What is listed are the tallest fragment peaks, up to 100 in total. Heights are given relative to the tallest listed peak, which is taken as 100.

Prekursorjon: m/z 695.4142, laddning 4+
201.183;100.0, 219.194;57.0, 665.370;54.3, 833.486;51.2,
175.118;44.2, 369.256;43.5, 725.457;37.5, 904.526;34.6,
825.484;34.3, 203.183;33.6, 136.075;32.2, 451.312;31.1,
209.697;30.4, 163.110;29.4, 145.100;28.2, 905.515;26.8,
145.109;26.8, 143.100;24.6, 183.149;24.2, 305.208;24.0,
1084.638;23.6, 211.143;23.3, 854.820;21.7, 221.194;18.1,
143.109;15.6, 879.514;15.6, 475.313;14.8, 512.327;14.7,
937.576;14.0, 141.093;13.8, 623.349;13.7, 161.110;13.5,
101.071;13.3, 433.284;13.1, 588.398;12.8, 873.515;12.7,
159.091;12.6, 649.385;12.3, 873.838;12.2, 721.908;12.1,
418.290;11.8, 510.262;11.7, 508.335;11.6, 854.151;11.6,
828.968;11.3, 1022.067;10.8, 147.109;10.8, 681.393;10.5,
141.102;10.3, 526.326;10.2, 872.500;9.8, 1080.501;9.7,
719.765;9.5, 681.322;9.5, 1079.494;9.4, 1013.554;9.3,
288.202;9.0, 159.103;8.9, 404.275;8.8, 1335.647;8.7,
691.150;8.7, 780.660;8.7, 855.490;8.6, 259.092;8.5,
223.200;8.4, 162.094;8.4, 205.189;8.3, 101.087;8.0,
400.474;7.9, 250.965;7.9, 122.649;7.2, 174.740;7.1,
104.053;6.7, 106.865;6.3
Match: (itraq8)-K(itraq8)QWYDIK(itraq8)APLLFTSR
How sure: secure
Mods: an iTRAQ 8-plex tag on the N-terminus, an iTRAQ 8-plex tag on K1 and an iTRAQ 8-plex tag on K7 | Molecular formula: C110[13C]21H208N31[15N]3O31 | Calculated mass: 2777.6360 Da | Precursor mass error: -3.0 ppm | Explained intensity: 32% | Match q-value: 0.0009
Explained peaks: 101.07 -> Q immonium, 136.08 -> Y immonium, 159.09 -> W immonium, 175.12 -> y1, 305.21 -> tag ion, 369.26 -> b1++, 433.28 -> b2++, 510.26 -> y4, 526.33 -> b3++, 623.35 -> y5, 649.39 -> b8+++, 665.37 -> b5++, 681.39 -> y14+++, 691.15 -> precursor-NH3++++, 721.91 -> b6++, 725.46 -> y10++, 833.49 -> y7, 855.49 -> y12-H2O++, 904.53 -> y8

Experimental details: Sample organism: Triticum aestivum. Recorded for this sample: strain: near-isogenic line pair qDSI.4B.1-8; material: flag leaf; time: 7 days after anthesis; fraction: 8. The digest was prepared with trypsin. The instrument in this experiment was Q Exactive HF.